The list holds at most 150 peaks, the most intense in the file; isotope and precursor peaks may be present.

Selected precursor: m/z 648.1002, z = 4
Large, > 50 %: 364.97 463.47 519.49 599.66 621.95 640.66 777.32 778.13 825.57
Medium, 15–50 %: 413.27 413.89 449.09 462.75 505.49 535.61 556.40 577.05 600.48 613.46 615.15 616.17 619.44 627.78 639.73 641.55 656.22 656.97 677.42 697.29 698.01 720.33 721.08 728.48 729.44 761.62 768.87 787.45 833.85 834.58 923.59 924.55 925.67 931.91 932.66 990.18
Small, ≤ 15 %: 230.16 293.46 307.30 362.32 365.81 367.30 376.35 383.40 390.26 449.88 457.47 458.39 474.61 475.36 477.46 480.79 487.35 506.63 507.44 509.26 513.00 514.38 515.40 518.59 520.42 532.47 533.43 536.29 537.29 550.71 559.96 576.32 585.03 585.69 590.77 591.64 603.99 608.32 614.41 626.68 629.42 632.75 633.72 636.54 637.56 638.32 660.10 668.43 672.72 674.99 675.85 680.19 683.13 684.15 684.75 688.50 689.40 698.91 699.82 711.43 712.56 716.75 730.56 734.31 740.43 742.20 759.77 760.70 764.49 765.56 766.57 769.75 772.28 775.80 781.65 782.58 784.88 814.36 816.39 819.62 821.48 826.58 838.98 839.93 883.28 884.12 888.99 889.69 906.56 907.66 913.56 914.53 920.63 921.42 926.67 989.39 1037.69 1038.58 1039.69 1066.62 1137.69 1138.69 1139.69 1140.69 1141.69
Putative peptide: [TMT6plex]-HFVDPVLNQLQRPPQETGER (confidence 99%)
Modified residues: a TMT 6/10/11-plex tag on the N-terminus
Elemental formula: C111[13C]4H182N33[15N]O34
Theoretical neutral mass: 2588.3662 Da
Precursor error: +2.1 ppm
Intensity explained: 39%
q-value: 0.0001
Organism: Homo sapiens
Measured neutral mass: 2588.372 Da
Assignments:
* 364.97 = b4²⁺
* 367.30 = b1
* 413.27 = b5²⁺
* 457.47 = y8²⁺
* 462.75 = b6²⁺
* 514.38 = b2
* 519.49 = b7²⁺
* 556.40 = y14³⁺
* 576.32 = b8²⁺
* 599.66 = y10²⁺
* 613.46 = b3
* 614.41 = b3 13C
* 640.66 = b9²⁺
* 656.22 = y11²⁺
* 697.29 = b10²⁺
* 720.33 = y12²⁺
* 728.48 = b4
* 729.44 = b4 13C
* 777.32 = y13²⁺
* 816.39 = y7
* 825.57 = b5
* 826.58 = b5 13C
* 833.85 = y14²⁺
* 913.56 = y8
* 924.55 = b6
* 931.91 = y16²⁺
* 989.39 = y17²⁺
* 1037.69 = b7
* 1038.58 = y18²⁺

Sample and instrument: The analysed material came from Homo sapiens. Conditions of this sample: run type: fraction series; strain: Jurkat; material: cells; health: T-cell acute lymphoblastic leukemia cell line; time: 4 hours; tmt channels: vehicle (DMSO) x3, ALV1 1 µM, ALV2 1 µM; fraction: 19. Proteins were cut into peptides with trypsin. The spectra come from Orbitrap Fusion Lumos, and fragmentation was by CID. Fragment tolerance: 0.5 m/z.